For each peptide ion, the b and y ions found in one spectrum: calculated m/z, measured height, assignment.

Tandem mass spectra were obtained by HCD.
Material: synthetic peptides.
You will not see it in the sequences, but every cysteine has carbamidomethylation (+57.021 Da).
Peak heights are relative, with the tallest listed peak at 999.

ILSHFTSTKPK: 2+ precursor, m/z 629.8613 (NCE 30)
147.113 [361] "y1"
227.175 [139] "b2"
244.166 [999] "y2"
451.266 [122] "b4"
473.261 [320] "y8^2"
516.777 [956] "y9^2"
573.319 [393] "y10^2"
598.335 [112] "b5"
661.388 [149] "y6"
699.382 [104] "b6"
808.456 [481] "y7"
1015.557 [336] "b9"
1032.547 [371] "y9"

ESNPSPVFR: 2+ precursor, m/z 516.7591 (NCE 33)
175.119 [181] "y1"
217.082 [51] "b2"
259.658 [71] "y4^2"
303.174 [9] "y5^2"
322.187 [118] "y2"
331.125 [18] "b3"
351.700 [153] "y6^2"
408.722 [12] "y7^2"
421.256 [43] "y3"
518.309 [667] "y4"
605.341 [252] "y5"
702.393 [999] "y6"
816.436 [125] "y7"
903.468 [22] "y8"

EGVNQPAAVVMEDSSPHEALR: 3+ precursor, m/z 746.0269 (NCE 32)
175.119 [668] "y1"
187.071 [555] "b2"
286.140 [265] "b3"
288.203 [158] "y2"
359.240 [270] "y3"
361.701 [137] "y6^2"
400.183 [241] "b4"
448.733 [152] "y8^2"
488.283 [136] "y4"
528.241 [245] "b5"
570.768 [120] "y10^2"
625.342 [115] "y5"
636.288 [388] "y11^2"
685.822 [424] "y12^2"
722.394 [754] "y6"
735.356 [213] "y13^2"
770.875 [204] "y14^2"
809.426 [361] "y7"
854.920 [702] "y16^2"
866.437 [115] "b9"
874.899 [111] "b17^2"
896.458 [594] "y8"
1011.485 [692] "y9"
1140.528 [765] "y10"
1225.588 [164] "b12"
1271.568 [999] "y11"
1370.637 [627] "y12"

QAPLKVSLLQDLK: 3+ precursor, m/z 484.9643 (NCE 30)
147.113 [380] "y1"
200.103 [241] "b2"
260.197 [999] "y2"
308.687 [85] "y5^2"
365.229 [73] "y6^2"
375.224 [210] "y3"
419.263 [19] "b8^2"
503.282 [464] "y4"
522.327 [343] "y9^2"
578.869 [138] "y10^2"
616.366 [775] "y5"
627.395 [670] "y11^2"
662.914 [93] "y12^2"
729.451 [306] "y6"
816.483 [962] "y7"
915.551 [499] "y8"
1043.646 [184] "y9"
1156.730 [47] "y10"

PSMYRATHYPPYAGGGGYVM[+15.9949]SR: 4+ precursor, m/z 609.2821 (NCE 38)
175.119 [235] "y1"
185.092 [100] "b2"
254.631 [85] "y4^2"
262.151 [217] "y2"
336.163 [113] "y5^2"
369.840 [136] "b9^3"
393.184 [35] "y7^2"
402.190 [282] "b10^3"
409.186 [568] "y3"
472.724 [667] "b8^2"
488.896 [35] "b12^3"
508.255 [871] "y4"
512.575 [43] "b13^3"
531.582 [45] "b14^3"
543.249 [48] "y15^3"
554.256 [999] "b9^2"
602.782 [418] "b10^2"
651.308 [83] "b11^2"
671.318 [180] "y5"
706.334 [40] "b6"
728.340 [135] "y6"
732.840 [185] "b12^2"
768.359 [51] "b13^2"
785.361 [137] "y7"
807.382 [108] "b7"
842.383 [98] "y8"
882.402 [66] "b17^2"
899.404 [224] "y9"
900.412 [150] "y17^2"
944.441 [321] "b8"
970.441 [84] "y10"
1107.504 [478] "b9"